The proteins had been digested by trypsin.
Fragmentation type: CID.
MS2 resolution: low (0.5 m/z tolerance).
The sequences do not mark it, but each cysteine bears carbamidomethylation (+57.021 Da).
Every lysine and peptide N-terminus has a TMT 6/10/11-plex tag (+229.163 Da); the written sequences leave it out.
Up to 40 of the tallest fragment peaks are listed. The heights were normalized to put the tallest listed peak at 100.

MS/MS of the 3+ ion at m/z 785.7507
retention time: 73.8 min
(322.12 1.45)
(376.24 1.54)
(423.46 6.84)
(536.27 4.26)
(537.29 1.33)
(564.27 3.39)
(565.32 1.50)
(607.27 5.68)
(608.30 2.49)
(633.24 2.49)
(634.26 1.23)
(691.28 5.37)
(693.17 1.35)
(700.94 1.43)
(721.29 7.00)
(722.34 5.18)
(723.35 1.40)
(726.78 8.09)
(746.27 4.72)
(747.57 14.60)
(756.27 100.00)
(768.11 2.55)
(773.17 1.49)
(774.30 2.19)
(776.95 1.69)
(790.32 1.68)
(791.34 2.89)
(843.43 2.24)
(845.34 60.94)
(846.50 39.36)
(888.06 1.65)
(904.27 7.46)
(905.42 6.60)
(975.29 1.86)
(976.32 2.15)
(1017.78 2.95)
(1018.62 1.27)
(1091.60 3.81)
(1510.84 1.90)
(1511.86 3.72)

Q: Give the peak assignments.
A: 322.12 [y2 +FR] | 564.27 [y4 +NQ] | 693.17 [y5 +E] | 904.27 [y7 +NP] | 756.27 [y13^2+] | 633.24 [b4] | 746.27 [b5 +L] | 845.34 [b6 +V] | 691.28 [b11^2+] | 726.78 [b12^2+ +A] | 747.57 [y13-NH3^2+] | 774.30 [b13-H2O^2+] | 565.32 [y4 isotope] | 634.26 [b4 isotope] | 846.50 [b6 isotope]

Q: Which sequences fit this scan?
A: AMSNLVPPVELANPENQFR
Match probability: 0.99
Other candidates: n/a

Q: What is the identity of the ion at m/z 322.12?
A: m/z 322.12 = y2; the last 2 residues (FR), charge 1+.

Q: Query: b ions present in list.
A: b4, b5, b6, b11 and b12.

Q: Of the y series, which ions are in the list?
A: y2, y4, y5, y7 and y13.